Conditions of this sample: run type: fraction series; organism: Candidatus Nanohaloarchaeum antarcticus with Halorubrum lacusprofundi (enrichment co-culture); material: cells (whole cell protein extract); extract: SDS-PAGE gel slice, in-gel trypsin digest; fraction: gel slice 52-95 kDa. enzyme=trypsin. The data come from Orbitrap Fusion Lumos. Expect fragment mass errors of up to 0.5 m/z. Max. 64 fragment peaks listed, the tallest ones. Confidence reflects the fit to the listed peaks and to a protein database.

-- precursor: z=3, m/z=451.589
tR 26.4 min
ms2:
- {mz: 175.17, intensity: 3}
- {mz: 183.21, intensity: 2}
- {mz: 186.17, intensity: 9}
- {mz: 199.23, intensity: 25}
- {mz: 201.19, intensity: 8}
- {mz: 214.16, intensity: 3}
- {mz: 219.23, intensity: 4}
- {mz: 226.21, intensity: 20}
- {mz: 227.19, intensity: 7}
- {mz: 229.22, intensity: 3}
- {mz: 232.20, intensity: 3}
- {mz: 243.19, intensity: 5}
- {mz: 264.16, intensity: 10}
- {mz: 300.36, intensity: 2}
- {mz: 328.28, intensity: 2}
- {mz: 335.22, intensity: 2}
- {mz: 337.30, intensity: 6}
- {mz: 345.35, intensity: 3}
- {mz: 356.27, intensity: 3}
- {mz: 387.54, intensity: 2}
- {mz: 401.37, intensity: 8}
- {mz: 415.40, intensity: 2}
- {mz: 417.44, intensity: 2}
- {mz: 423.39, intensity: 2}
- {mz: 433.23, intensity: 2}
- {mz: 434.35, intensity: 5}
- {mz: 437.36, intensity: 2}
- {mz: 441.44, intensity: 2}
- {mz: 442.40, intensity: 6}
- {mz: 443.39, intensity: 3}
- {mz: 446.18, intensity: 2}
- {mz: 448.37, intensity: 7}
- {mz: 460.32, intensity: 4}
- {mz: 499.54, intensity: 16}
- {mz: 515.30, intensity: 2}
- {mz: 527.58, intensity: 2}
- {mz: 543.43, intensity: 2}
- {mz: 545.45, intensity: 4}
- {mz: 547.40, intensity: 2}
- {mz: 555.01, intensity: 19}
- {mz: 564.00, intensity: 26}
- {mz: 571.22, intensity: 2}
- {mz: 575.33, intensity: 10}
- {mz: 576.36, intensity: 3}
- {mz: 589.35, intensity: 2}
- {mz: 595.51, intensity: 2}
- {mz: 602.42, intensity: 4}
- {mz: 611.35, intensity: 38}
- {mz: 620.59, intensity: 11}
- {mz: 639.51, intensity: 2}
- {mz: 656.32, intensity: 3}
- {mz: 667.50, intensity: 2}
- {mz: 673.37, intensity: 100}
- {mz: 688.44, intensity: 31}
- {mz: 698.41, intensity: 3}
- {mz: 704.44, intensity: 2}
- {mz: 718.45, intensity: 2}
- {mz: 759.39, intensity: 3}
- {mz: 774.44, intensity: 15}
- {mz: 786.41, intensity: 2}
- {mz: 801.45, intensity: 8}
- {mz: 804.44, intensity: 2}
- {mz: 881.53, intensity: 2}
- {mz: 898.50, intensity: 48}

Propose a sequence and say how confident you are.
LIEVPKPNTEGR
P(correct): 0.99

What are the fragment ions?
[(175.17, "y1"), (199.23, "a2"), (214.16, "y2-H2O"), (232.20, "y2"), (337.30, "y6++"), (356.27, "b3"), (401.37, "y7++"), (499.54, "y9++"), (555.01, "y10-H2O++"), (564.00, "y10++"), (611.35, "y11-H2O++"), (620.59, "y11++"), (673.37, "y6"), (801.45, "y7"), (898.50, "y8")]

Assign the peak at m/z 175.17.
The ion observed at m/z 175.17 is y1. It represents the last residue (R), charge 1+.

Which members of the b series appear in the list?
b3.

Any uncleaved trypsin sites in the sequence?
Zero.

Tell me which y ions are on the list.
y1, y2, y6, y7, y8, y9, y10 and y11.